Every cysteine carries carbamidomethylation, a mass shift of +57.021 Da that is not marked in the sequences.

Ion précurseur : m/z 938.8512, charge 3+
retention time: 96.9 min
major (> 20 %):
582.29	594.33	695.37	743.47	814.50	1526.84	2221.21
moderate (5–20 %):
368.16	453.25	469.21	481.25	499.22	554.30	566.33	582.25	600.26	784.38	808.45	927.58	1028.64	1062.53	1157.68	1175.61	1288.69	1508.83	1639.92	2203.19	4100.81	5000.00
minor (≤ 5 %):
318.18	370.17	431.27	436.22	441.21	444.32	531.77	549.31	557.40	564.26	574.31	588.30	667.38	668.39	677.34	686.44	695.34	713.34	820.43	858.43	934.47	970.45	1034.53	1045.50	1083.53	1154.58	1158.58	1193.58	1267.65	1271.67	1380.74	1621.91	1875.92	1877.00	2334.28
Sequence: YGFLLPENQIIPSGQETLAGELALLK, low; else YGFLLPENQILPSGQETLAGELALLK, low
Observed mass: 2813.532 Da
Fragment matches, assuming the first: internal GFL = 318.18, b3 = 368.16, internal PSGQ = 370.17, internal GFLL = 431.27, y4 = 444.32, a4 = 453.25, internal PENQ = 469.21, b4 = 481.25, internal PSGQE = 499.22, y5 = 557.40, a5 = 566.33, internal PENQI = 582.29, b5 = 594.33, internal PSGQET = 600.26, y6 = 686.44, internal PENQII = 695.37, y7 = 743.47, y8 = 814.50, b7 = 820.43, y9 = 927.58, b8 = 934.47, y10 = 1028.64, a9 = 1034.53, b9-NH3 = 1045.50, b9 = 1062.53, y11 = 1157.68, b10-NH3 = 1158.58, b10 = 1175.61, b11-NH3 = 1271.67, b11 = 1288.69, y15-H2O = 1508.83, y15 = 1526.84, y16-H2O = 1621.91, y16 = 1639.92, y21-H2O = 2203.19, y21 = 2221.21, y22 = 2334.28

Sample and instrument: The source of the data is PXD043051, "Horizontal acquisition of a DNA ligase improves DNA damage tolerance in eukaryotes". The sample analysed here came from Adineta vaga. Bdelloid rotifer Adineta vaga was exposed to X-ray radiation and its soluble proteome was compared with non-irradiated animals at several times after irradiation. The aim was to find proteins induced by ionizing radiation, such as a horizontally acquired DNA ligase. The sample: material: whole animal soluble protein extract. enzyme=trypsin. Instrument for these spectra: timsTOF Pro.